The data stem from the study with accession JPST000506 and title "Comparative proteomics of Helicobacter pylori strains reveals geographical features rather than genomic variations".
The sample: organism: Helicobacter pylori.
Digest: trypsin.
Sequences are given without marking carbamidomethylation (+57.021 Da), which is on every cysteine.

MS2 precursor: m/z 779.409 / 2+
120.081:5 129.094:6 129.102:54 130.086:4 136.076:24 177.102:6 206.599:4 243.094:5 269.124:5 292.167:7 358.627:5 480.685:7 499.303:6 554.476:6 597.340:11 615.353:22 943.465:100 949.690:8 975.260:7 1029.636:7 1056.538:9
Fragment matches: 943.465 (y9+), 136.076 (imm Y), 615.353 (b5+), 597.340 (b5-H2O+), 1056.538 (y10+), 292.167 (internal YK), 499.303 (y5+)
Best hit: [Gln->pyro-Glu]-QVYKLPTMDIGGPR
ID confidence: possible
Precursor neutral mass: 1556.803 Da